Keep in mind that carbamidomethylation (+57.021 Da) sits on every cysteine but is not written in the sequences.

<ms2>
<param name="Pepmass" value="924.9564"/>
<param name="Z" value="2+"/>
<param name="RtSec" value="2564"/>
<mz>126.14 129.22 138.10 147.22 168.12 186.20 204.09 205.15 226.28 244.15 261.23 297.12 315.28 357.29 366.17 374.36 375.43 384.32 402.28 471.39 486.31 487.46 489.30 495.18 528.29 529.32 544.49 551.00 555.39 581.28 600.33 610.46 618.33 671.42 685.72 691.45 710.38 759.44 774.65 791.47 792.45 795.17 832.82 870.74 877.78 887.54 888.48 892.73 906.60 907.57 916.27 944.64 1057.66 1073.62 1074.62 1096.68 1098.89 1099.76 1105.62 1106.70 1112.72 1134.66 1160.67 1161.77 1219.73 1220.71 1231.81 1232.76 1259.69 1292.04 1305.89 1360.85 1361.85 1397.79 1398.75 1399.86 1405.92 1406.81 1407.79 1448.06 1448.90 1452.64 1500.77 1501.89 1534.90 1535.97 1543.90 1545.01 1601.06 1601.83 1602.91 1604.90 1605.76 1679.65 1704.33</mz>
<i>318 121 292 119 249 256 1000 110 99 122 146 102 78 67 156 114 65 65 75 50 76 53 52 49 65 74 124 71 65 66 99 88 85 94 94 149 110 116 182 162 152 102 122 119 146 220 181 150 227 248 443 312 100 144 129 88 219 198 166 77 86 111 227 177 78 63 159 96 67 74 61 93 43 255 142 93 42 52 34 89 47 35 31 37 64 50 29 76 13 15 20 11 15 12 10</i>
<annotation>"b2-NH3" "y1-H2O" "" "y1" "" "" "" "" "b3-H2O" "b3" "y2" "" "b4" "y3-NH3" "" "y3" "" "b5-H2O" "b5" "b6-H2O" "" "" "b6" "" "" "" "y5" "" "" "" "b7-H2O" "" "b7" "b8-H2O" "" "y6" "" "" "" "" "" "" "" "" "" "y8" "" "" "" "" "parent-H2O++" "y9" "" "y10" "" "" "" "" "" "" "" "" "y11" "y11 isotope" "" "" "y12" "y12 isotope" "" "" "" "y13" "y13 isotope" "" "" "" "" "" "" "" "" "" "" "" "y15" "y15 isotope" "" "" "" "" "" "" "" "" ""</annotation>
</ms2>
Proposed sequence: AATASSEASEGPVM(+15.99)GLINK
Probability: 99%
Mods: oxidation on M14 | Formula: C76H129N21O30S | Calculated mass: 1847.8935 Da | Error: +2.6 ppm | Intensity explained: 35% | Backbone bonds with an ion: 14 of 18 | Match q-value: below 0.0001

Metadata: This one is from Arabidopsis thaliana. The proteins had been digested by trypsin. Spectra from Orbitrap Fusion. Expect fragment mass errors of up to 0.5 m/z.